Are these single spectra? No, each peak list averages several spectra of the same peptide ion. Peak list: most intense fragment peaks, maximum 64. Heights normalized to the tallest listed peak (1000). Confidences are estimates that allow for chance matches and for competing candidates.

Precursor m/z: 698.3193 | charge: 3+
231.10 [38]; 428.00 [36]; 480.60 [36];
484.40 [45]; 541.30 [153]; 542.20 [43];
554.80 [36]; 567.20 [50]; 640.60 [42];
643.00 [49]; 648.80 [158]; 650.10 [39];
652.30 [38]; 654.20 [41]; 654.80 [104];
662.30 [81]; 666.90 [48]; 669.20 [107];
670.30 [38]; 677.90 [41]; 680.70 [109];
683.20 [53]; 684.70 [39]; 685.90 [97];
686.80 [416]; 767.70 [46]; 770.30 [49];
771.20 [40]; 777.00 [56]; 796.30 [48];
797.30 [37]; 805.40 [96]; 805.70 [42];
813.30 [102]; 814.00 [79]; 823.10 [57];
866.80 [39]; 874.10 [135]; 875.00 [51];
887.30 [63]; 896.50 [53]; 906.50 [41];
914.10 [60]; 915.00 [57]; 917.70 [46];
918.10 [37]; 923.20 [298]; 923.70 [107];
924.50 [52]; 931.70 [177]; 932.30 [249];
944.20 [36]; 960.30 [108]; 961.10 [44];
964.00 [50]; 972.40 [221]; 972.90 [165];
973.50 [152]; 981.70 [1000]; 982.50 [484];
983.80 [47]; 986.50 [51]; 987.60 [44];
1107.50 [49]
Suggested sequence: MVAFSNYFFDTTQGHSQI (very high, 99%)
Modified residues: none | Formula: C95H133N23O29S | Intensity explained: 40% | From protein: Tryptophanase (tnaA, P0A853) | Position in protein: 128-145 | Species: Escherichia coli | Stretches of unproven order: M1-V2, F4-N6, D10-T11, S16-I18
Fragment matches:
231.10 → b2
541.30 → y5
542.20 → y5 isotope
567.20 → y10++
650.10 → b6
662.30 → b11++
669.20 → y6
670.30 → y6 isotope
770.30 → y7
805.40 → b14++
813.30 → b7
874.10 → b15++
896.50 → y15++
931.70 → y16++
960.30 → b8
972.40 → b17-H2O++ or y17-H2O++
981.70 → y17++ or b17++
986.50 → y9
1107.50 → b9

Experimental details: This sample is of Escherichia coli origin. The fragments were produced by CID. Expect fragment mass errors of up to 0.5 m/z.